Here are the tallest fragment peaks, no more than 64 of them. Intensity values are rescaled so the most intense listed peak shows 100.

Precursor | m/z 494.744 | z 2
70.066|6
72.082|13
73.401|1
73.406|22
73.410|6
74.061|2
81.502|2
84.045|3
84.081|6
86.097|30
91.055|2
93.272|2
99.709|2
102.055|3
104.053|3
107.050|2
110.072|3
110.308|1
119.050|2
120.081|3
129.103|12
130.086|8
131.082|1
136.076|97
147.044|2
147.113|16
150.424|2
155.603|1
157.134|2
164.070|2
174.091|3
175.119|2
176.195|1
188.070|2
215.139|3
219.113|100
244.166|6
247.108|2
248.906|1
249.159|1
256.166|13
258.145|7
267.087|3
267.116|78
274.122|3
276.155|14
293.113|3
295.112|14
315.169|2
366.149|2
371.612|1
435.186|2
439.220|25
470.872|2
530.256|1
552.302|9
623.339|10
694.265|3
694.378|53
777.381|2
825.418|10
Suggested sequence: YMAAIYEK (confidence 0.99)
Modifications: none | Intensity explained: 66% | Backbone bonds with an ion: 7 of 7 | Taxon: Nematostella vectensis | Order taken from the database: none
Assignments:
* 84.045 = immonium E-H2O
* 84.081 = immonium K-NH3
* 86.097 = immonium L/I
* 102.055 = immonium E
* 104.053 = immonium M
* 129.103 = y1-H2O
* 130.086 = y1-NH3
* 136.076 = immonium Y
* 147.113 = y1
* 256.166 = int AAI
* 258.145 = y2-H2O
* 267.116 = a2
* 274.122 = int MAA
* 276.155 = y2
* 293.113 = int YE
* 295.112 = b2
* 366.149 = b3
* 439.220 = y3
* 552.302 = y4
* 623.339 = y5
* 694.378 = y6
* 825.418 = y7

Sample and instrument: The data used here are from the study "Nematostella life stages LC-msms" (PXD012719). This sample is of Nematostella vectensis origin. The protease used was trypsin. The mass spectrometer was Q Exactive. Processing: isotope clusters collapsed and converted to charge 1; other peaks left as measured.